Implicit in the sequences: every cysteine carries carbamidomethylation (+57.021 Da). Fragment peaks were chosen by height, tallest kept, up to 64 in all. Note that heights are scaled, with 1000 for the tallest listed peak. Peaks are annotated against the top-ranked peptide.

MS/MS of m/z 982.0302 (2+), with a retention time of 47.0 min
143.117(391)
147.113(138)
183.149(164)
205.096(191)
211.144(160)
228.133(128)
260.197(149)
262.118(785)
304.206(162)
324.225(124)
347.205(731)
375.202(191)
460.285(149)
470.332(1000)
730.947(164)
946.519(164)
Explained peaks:
* 147.113 = y1 +K
* 260.197 = y2 +L
* 470.332 = y4 +PI
* 205.096 = b2 +FG
* 262.118 = b3 +G
* 375.202 = b4 +I
* 347.205 = a4
* 183.149 = PI-CO internal
* 211.144 = PI internal
* 228.133 = GGI internal
* 324.225 = PIL internal
Ranking: {"FGGILTAEDLANYQPILK": "90%"}
Elemental formula: C91H143N21O27
Bonds covered: 6 of 17
Observed mass: 1962.046 Da

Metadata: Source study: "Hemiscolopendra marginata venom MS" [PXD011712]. Sample: Hemiscolopendra marginata. Recorded for this sample: material: whole venom; treatment: spiked with E. coli protein standards. Protein cleavage by trypsin. Acquisition instrument: Q Exactive.